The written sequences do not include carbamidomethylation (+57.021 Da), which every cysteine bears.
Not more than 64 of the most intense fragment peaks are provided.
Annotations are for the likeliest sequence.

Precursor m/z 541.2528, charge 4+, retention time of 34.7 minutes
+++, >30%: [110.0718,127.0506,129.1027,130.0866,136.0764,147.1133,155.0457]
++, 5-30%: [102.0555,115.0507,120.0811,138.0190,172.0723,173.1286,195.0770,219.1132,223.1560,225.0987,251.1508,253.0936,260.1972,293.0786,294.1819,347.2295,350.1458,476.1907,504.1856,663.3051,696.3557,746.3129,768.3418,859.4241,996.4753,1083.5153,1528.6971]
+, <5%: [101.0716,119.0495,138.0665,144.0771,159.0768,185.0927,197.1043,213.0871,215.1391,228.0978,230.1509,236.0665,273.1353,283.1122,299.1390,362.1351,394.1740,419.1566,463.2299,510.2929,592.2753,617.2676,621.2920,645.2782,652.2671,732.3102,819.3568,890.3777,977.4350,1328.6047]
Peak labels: 102.0555: Imm-E | 110.0718: Imm-H | 129.1027: y1-H2O | 130.0866: y1-NH3 | 136.0764: Imm-Y | 144.0771: a2 | 147.1133: y1 | 155.0457: b2-NH3 | 159.0768: int AS | 172.0723: b2 | 185.0927: int PD-CO | 197.1043: int SH-CO | 213.0871: int PD | 223.1560: int HI-CO | 225.0987: int SH | 251.1508: int HI | 253.0936: int DH | 260.1972: y2 | 347.2295: y3 | 350.1458: int PDH | 463.2299: int PDHI | 504.1856: b5-NH3 | 510.2929: y4 | 592.2753: int PDHIE | 617.2676: b6-NH3 | 621.2920: y11^2+ | 696.3557: y6 | 746.3129: b7-NH3 | 859.4241: y7 | 996.4753: y8 | 1083.5153: y9 | 1328.6047: y12 | 1528.6971: y14
Peptide candidates:
1. GNPDHIEASSASHYGEYSLK	very high, 99%
Chemical formula: C93H136N26O34; Precursor mass error: +5.0 ppm; Bond coverage: 12 of 19; Observed mass: 2160.982 Da; Order not shown by the fragments: G1-N2, P3-I6, E7-A8, S10-A11, G15-E16

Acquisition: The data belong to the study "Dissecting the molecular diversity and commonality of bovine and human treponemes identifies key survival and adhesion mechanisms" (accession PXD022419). Conditions of this sample: organism: Treponema sp. T19; material: cell pellet. The protein sample was treated with trypsin for digestion. These spectra were measured on Q Exactive.